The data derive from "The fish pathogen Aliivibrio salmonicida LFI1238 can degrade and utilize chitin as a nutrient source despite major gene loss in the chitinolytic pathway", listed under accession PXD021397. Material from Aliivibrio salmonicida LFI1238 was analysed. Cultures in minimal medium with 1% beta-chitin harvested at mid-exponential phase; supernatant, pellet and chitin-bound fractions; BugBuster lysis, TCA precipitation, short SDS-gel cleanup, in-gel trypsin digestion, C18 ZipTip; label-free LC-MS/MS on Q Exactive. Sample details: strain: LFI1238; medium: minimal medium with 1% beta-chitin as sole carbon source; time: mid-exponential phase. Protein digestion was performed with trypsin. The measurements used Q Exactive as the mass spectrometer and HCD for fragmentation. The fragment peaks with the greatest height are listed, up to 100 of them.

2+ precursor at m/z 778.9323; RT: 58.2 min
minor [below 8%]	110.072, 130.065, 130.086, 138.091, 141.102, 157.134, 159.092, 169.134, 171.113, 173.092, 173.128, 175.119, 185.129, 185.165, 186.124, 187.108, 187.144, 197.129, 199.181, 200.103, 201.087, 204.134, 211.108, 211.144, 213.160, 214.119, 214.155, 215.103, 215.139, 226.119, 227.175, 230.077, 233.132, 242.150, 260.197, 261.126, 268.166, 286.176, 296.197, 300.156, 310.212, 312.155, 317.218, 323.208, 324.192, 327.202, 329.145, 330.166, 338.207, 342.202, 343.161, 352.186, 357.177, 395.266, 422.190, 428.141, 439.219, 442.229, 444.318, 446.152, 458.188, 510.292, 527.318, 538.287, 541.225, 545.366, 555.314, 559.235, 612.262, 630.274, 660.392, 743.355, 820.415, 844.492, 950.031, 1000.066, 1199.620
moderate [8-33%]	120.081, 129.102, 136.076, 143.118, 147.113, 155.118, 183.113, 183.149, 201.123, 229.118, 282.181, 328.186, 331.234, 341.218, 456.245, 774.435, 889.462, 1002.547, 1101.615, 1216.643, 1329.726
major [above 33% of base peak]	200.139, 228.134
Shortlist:
* NLLDVLDNDTIALK: very high
Elemental formula: C68H117N17O24 | Calculated monoisotopic mass: 1555.8457 Da | Organism: Aliivibrio salmonicida | Measured neutral mass: 1555.850 Da
Assignments:
129.10 y1-H2O
130.09 y1-NH3
147.11 y1
157.13 internal-IA-CO
185.13 internal-IA
185.17 internal-VL-CO
187.11 internal-DV-CO
187.14 internal-TI-CO
197.13 internal-TI-H2O
199.18 internal-LL-CO
200.14 a2
201.12 internal-LD-CO
211.11 b2-NH3
213.16 internal-VL
215.10 internal-DV
215.14 internal-TI
227.18 internal-LL
228.13 b2
229.12 internal-LD
230.08 internal-DN
260.20 y2
268.17 internal-TIA-H2O
286.18 internal-TIA
312.16 internal-DTI-H2O
323.21 b3-H2O
324.19 b3-NH3
328.19 internal-LDV
330.17 internal-DTI
331.23 y3
341.22 b3
342.20 internal-LLD
343.16 internal-LDN
439.22 b4-NH3
442.23 internal-VLDN
444.32 y4
446.15 internal-DNDT
456.25 b4
458.19 internal-LDND
527.32 a5
538.29 b5-NH3
545.37 y5
555.31 b5
660.39 y6
774.44 y7
889.46 y8
1002.55 y9
1101.62 y10
1199.62 y11-NH3
1216.64 y11
1329.73 y12